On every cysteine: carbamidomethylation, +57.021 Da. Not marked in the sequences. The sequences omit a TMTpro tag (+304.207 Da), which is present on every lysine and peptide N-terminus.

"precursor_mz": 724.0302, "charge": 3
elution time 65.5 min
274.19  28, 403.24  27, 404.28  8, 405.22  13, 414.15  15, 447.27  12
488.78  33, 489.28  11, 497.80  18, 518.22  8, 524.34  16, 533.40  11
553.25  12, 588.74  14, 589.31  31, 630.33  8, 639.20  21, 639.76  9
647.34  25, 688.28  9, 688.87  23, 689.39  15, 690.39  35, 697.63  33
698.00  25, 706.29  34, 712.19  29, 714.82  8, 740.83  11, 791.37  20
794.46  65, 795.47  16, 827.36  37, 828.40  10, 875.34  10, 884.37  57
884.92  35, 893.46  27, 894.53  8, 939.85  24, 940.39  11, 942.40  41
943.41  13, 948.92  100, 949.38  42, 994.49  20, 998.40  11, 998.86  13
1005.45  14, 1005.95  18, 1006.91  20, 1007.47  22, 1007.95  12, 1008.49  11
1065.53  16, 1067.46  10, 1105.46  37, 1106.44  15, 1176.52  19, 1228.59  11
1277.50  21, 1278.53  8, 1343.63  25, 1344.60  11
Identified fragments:
ion	m/z
y2 +VR	274.19
y3 +E	403.24
y4 +D	518.22
y5 +A	589.31
y6 +T	690.39
y7 +H	827.36
y7^2	414.15
y8 +D	942.40
y9 +Y	1105.46
y9^2	553.25
y10 +A	1176.52
y10^2	588.74
y11 +T	1277.50
y11^2	639.20
y12^2 +V	688.87
b1 +V	404.28
b4 +EGG	647.34
b5 +F	794.46
b6 +V	893.46
b7 +T	994.49
b8 +A	1065.53
b9 +Y	1228.59
b10 +D	1343.63
b11^2 +H	740.83
b14^2 +TAD	884.92
b15^2 +E	948.92
b16^2 +V	998.40
b8-18^2	524.34
b2 or b8^2	533.40
b12^2 or y14^2	791.37
b5 isotope	795.47
y7 isotope	828.40
b6 isotope	894.53
y8 isotope	943.41
y9 isotope	1106.44
y11 isotope	1278.53
b10 isotope	1344.60
Peptide matches:
  VEGGFVTAYDHTADEVR	almost certain, 99%
Modifications: only the fixed ones
Monoisotopic mass: 2169.0663 Da
Explained intensity: 62%
Bonds covered: 14 of 16
Measured neutral mass: 2169.069 Da
Residues the ladder does not order: E2-G4

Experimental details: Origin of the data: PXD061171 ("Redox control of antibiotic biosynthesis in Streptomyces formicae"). The sample under study is from Streptomyces formicae. The digestion used trypsin. For these measurements the instrument was Orbitrap Eclipse and fragmentation was done by CID. MS2 resolution: low (0.5 m/z tolerance).